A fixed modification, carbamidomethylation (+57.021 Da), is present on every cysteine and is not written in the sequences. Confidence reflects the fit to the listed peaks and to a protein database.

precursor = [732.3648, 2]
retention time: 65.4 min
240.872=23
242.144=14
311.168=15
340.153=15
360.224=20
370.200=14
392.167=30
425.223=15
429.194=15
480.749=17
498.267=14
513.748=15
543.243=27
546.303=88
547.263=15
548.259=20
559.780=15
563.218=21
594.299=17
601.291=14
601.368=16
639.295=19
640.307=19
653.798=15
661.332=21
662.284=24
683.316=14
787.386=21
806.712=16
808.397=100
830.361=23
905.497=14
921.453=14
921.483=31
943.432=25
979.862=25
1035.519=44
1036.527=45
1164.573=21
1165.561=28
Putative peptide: ADLENIFDWNVK - confident, 99%
Elemental formula: C67H98N16O21
Calculated mass: 1462.7092 Da
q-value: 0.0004
Protein match: Signal peptidase complex subunit 3 (SPCS3, P61009)
Residues: 72-83
Precursor neutral mass: 1462.715 Da
Peptide ends: one end was not made by the enzyme
Fragment ions: 360.224 is y3, 429.194 is b4, 543.243 is b5, 546.303 is y4, 639.295 is b6-NH3, 661.332 is y5, 808.397 is y6, 921.483 is y7, 1035.519 is y8, 1036.527 is y8 iso1, 1164.573 is y9

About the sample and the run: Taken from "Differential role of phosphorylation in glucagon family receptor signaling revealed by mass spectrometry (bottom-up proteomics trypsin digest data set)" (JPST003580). The origin of the sample is Homo sapiens. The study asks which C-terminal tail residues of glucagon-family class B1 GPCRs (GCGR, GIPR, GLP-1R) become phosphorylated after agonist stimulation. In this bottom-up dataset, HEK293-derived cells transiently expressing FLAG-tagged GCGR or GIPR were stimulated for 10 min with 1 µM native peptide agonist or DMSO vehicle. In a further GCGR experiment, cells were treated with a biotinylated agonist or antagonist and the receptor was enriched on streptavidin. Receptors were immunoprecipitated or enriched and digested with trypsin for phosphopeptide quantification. Recorded for this sample: strain: FreeStyle 293-F; material: cells; treatment: glucagon (1-29); dose: 1 µM; time: 10 min. Protease: trypsin.